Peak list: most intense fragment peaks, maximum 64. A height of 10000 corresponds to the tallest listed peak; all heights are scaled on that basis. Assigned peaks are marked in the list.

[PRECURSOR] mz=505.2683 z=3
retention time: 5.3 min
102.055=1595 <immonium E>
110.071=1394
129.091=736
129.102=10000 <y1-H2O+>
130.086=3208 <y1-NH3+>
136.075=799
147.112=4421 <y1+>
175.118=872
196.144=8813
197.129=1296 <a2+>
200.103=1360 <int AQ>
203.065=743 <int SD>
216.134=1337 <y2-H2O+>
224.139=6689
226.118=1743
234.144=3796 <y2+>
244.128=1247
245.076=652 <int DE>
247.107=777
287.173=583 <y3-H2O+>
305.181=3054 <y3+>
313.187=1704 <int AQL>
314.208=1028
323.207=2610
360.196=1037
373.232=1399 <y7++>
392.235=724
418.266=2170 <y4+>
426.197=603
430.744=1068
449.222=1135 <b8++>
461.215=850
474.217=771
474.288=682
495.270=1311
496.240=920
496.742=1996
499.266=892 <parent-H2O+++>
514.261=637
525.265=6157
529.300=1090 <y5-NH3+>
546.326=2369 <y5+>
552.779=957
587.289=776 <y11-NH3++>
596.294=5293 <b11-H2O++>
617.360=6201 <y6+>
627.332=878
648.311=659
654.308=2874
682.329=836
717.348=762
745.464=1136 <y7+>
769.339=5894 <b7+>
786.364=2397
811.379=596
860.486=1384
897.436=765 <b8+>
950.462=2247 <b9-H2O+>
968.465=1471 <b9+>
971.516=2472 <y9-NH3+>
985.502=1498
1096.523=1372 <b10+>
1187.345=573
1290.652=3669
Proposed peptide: (-17.03)-QLVSDENKAQLASK - 99%
Modifications: cyclisation to pyroglutamate on the N-terminus
Monoisotopic mass: 1512.7784 Da
Error: +3.1 ppm
Cleavages seen: 7 of 13
Residues whose order the peaks leave open: Q1-N7

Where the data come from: Recorded for this sample: material: cells. Proteins were subjected to digestion with trypsin. The instrument used was Orbitrap Fusion Lumos.